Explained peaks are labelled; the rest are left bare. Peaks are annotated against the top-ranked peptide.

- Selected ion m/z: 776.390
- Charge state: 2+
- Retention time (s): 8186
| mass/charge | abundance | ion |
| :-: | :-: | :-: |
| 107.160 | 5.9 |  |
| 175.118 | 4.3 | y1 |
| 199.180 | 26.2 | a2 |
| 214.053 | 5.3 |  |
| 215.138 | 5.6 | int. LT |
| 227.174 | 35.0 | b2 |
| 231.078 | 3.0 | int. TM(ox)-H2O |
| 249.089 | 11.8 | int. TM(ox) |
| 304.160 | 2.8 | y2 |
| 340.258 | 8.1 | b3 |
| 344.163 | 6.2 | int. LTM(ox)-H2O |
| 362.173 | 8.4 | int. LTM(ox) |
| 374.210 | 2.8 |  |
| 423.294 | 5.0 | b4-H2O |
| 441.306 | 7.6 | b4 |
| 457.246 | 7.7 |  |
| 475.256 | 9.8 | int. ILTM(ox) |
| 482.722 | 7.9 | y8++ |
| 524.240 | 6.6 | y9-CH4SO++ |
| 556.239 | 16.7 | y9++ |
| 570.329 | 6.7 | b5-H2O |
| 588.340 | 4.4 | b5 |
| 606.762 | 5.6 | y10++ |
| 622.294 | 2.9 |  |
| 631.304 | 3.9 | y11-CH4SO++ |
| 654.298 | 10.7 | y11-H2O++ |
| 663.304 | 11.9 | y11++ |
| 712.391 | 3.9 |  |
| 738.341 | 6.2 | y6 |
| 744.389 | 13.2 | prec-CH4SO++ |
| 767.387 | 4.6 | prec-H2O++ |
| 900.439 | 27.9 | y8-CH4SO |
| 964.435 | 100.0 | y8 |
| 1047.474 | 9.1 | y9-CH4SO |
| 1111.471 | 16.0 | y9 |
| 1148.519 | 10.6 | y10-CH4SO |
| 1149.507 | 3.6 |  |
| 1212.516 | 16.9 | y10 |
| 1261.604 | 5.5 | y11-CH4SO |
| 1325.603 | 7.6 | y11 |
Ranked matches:
- LILTM(ox)PESM(ox)SLER (confidence 0.50)
- LILTM(ox)PESM(ox)SIER (confidence 0.50)
Leucine and isoleucine cannot be told apart here.

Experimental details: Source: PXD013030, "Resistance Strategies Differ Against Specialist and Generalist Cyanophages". Recorded for this sample: organism: Synechococcus; treatment: cyanophage infection. Cleavage enzyme: trypsin. MS2 spectra: HCD, acquired on Q Exactive.